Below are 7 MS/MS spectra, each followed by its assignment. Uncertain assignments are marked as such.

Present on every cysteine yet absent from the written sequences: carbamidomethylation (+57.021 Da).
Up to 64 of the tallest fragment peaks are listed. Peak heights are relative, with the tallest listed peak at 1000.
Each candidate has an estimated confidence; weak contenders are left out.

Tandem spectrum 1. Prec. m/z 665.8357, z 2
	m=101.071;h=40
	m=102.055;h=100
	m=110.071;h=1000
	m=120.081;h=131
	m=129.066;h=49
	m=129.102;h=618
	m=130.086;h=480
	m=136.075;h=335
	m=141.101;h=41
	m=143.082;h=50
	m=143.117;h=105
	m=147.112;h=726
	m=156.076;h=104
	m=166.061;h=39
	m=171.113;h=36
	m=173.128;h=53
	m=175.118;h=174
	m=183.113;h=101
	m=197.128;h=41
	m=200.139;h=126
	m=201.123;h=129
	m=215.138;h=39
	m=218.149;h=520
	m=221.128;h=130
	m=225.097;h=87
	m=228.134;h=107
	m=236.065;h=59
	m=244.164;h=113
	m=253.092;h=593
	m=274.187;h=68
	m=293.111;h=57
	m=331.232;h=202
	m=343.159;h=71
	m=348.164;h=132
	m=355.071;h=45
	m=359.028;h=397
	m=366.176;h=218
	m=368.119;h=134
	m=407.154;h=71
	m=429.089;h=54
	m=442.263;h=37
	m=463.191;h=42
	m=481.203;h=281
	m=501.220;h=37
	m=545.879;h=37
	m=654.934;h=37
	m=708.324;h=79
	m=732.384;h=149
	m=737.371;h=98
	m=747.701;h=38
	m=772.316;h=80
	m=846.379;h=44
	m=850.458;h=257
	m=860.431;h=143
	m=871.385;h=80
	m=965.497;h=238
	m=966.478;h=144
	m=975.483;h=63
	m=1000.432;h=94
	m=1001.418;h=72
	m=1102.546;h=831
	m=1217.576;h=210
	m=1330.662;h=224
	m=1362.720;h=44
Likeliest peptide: HDIDVEVFTAGK [possible, 55%]
Neutral mass: 1329.657 Da
Ions assigned: 147.11 y1; 850.46 y8; 965.50 y9; 253.09 b2; 366.18 b3; 481.20 b4; 129.10 y1-H2O; 130.09 y1-NH3; 348.16 b3-H2O; 463.19 b4-H2O; 225.10 a2; 1330.66 prec; 102.06 E immonium; 110.07 H immonium; 120.08 F immonium

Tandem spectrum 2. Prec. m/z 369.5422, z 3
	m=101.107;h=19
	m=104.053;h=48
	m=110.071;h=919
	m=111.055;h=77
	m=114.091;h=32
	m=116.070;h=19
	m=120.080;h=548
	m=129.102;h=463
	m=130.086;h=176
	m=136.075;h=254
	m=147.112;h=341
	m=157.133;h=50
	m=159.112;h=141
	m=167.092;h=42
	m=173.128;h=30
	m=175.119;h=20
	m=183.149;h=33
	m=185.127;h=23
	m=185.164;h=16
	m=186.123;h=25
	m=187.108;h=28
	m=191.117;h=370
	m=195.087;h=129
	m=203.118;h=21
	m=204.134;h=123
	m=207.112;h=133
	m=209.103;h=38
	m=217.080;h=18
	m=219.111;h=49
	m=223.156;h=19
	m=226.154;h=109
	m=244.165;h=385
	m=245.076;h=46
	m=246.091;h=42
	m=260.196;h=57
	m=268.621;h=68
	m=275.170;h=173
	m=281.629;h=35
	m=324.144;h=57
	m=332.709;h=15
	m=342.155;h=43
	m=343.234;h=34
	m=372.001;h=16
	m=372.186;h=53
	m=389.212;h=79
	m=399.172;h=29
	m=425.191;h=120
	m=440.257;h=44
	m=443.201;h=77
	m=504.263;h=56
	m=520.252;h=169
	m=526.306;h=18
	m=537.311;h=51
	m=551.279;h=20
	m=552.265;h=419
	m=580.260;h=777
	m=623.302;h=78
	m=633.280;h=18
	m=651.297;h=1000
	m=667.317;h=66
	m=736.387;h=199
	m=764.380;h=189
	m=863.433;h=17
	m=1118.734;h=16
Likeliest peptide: HGFTHAIVPK [confident, 99%]
Chemical formula: C52H79N15O12 | Cleavages seen: 8 of 9 | Neutral mass: 1105.605 Da
Ions assigned: 147.11 y1; 244.17 y2; 343.23 y3; 332.71 y6++; 195.09 b2; 342.16 b3; 443.20 b4; 580.26 b5; 651.30 b6; 764.38 b7; 129.10 y1-H2O; 130.09 y1-NH3; 226.15 y2-H2O; 324.14 b3-H2O; 425.19 b4-H2O; 281.63 b5-H2O++; 633.28 b6-H2O; 167.09 a2; 552.27 a5; 623.30 a6; 736.39 a7; 157.13 internal AI-CO; 185.13 internal AI; 209.10 internal HA; 101.11 K immonium; 110.07 H immonium; 120.08 F immonium

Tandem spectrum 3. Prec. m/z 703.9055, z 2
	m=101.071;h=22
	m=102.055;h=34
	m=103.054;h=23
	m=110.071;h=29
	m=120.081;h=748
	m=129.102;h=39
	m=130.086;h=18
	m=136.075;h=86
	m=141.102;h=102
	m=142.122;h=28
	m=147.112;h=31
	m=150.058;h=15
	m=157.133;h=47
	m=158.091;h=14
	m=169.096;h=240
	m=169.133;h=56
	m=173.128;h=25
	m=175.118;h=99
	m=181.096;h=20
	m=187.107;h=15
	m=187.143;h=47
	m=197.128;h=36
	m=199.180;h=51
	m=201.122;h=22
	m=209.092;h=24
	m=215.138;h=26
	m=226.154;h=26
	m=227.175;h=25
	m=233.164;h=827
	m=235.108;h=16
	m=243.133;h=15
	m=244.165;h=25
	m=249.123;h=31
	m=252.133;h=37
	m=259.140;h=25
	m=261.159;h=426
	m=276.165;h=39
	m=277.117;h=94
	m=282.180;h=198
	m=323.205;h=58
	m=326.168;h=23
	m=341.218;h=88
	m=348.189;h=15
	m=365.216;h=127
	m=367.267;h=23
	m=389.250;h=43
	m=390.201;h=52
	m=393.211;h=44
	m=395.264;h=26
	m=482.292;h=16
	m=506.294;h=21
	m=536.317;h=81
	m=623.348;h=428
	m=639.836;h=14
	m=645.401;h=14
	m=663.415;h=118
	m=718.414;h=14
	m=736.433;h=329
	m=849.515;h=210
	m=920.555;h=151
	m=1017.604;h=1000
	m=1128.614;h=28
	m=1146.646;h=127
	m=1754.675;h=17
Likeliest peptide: no confident match
Neutral mass: 1405.796 Da

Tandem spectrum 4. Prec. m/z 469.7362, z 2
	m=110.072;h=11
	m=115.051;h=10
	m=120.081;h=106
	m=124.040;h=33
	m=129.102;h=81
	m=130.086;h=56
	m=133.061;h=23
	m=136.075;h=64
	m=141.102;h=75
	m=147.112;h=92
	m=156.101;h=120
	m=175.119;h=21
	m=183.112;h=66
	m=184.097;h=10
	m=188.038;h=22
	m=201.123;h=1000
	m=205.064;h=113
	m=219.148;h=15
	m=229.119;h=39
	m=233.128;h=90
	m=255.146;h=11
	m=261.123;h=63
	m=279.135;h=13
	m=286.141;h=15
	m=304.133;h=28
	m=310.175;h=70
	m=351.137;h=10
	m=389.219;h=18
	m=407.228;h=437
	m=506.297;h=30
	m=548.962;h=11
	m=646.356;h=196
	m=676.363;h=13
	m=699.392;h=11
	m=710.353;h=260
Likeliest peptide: DIGM[+15.9949]VPYK [probable, 95%]
Chemical formula: C42H67N9O13S | Cleavages seen: 6 of 7 | Neutral mass: 937.458 Da
Ions assigned: 147.11 y1; 310.18 y2; 407.23 y3; 506.30 y4; 710.35 y6; 229.12 b2; 286.14 b3; 129.10 y1-H2O; 130.09 y1-NH3; 389.22 y3-H2O; 646.36 y6-CH4SO; 201.12 a2; 205.06 internal GM[+15.9949]; 233.13 internal PY-CO; 261.12 internal PY; 304.13 internal GM[+15.9949]V; 136.08 Y immonium

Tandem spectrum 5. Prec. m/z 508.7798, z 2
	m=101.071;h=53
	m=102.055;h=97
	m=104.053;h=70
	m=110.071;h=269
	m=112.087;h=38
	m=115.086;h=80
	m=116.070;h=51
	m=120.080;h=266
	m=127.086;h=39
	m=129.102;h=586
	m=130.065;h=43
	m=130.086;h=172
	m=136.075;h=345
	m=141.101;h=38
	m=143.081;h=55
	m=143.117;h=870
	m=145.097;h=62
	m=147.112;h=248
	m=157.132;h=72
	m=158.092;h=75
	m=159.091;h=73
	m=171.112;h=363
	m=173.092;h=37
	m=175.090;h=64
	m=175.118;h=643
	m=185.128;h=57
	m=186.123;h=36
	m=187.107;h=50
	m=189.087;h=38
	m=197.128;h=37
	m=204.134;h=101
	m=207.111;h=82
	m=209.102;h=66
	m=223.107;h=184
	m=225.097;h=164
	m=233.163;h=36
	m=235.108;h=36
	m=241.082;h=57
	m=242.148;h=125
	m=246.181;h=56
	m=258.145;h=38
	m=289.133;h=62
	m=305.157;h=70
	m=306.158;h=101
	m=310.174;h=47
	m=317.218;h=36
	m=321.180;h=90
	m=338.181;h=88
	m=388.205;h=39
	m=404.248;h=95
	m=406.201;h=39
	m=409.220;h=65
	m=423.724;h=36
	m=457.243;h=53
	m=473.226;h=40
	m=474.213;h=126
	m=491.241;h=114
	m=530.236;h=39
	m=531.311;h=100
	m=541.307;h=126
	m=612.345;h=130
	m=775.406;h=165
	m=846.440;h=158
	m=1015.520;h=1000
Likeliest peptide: GIAYAHSLGK [confident, 99%]
Chemical formula: C46H73N13O13 | Cleavages seen: 8 of 9 | Neutral mass: 1015.545 Da
Ions assigned: 147.11 y1; 204.13 y2; 317.22 y3; 404.25 y4; 541.31 y5; 612.35 y6; 775.41 y7; 388.21 y7++; 846.44 y8; 423.72 y8++; 171.11 b2; 242.15 b3; 129.10 y1-H2O; 130.09 y1-NH3; 186.12 y2-H2O; 187.11 y2-NH3; 143.12 a2; 258.15 internal SLG; 338.18 internal HSL; 409.22 internal AHSL; 110.07 H immonium; 136.08 Y immonium

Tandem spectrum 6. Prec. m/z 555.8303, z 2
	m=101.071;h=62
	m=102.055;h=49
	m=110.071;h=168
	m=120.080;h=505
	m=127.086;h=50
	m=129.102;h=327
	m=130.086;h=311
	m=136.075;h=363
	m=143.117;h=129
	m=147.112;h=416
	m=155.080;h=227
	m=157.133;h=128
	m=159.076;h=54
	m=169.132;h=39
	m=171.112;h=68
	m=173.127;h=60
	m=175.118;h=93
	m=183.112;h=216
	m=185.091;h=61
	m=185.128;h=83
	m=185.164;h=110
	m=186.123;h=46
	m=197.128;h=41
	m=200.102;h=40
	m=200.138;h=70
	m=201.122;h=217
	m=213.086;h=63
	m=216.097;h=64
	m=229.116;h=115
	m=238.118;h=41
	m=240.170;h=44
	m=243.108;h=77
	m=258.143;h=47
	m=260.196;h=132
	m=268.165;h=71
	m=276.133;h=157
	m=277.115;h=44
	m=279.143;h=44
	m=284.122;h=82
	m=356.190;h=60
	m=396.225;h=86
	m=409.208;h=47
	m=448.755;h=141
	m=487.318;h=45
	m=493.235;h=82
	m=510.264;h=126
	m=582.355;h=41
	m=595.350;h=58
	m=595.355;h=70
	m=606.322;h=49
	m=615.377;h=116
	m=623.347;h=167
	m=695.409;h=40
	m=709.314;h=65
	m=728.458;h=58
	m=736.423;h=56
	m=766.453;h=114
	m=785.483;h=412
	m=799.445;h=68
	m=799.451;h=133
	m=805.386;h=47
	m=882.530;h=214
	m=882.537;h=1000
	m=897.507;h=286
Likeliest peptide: LDPGIQNIIK [confident, 98%]
Chemical formula: C50H87N13O15 | Cleavages seen: 7 of 9 | Neutral mass: 1109.646 Da
Ions assigned: 147.11 y1; 260.20 y2; 487.32 y4; 615.38 y5; 728.46 y6; 785.48 y7; 882.54 y8; 229.12 b2; 129.10 y1-H2O; 130.09 y1-NH3; 606.32 b6-H2O; 201.12 a2; 268.17 internal PGI; 356.19 internal IQN; 510.26 internal PGIQN; 623.35 internal PGIQNI; 101.07 Q immonium

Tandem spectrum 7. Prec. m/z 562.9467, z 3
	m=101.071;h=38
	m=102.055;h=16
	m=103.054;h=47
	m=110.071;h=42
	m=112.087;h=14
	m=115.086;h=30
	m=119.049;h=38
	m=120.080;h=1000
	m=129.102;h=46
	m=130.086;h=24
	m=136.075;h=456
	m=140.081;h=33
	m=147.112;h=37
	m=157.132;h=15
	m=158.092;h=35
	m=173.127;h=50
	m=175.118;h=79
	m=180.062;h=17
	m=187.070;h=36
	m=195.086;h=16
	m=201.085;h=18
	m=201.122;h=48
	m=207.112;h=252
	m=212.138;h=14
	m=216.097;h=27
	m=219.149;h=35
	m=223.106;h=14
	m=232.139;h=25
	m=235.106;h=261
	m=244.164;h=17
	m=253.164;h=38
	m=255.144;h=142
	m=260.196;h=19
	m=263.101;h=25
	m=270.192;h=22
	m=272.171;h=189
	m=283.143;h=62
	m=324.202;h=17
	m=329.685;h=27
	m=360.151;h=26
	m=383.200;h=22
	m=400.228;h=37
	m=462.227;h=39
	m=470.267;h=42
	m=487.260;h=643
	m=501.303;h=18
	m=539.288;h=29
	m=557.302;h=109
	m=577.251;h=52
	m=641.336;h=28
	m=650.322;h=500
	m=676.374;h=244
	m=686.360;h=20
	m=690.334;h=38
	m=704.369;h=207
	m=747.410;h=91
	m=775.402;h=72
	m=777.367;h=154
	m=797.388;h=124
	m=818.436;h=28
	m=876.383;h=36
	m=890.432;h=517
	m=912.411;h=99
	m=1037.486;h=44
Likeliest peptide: IRAESFADFYSQPR [confident, 99%]
Chemical formula: C76H111N21O23 | Cleavages seen: 11 of 13 | Neutral mass: 1685.818 Da
Ions assigned: 175.12 y1; 272.17 y2; 400.23 y3; 487.26 y4; 650.32 y5; 797.39 y6; 912.41 y7; 270.19 b2; 470.27 b4; 557.30 b5; 704.37 b6; 775.40 b7; 890.43 b8; 158.09 y1-NH3; 255.14 y2-NH3; 383.20 y3-NH3; 253.16 b2-NH3; 324.20 b3-NH3; 539.29 b5-H2O; 686.36 b6-H2O; 676.37 a6; 747.41 a7; 187.07 internal AD; 201.09 internal AE; 207.11 internal SF-CO; 216.10 internal SQ; 235.11 internal SF; 263.10 internal DF; 101.07 Q immonium; 102.06 E immonium; 112.09 R-NH3 immonium; 120.08 F immonium; 136.08 Y immonium

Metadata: Proteins were subjected to digestion with trypsin. MS instrument: Q Exactive. Multiply charged fragments may be listed at their singly charged m/z, since the data were charge-deconvoluted.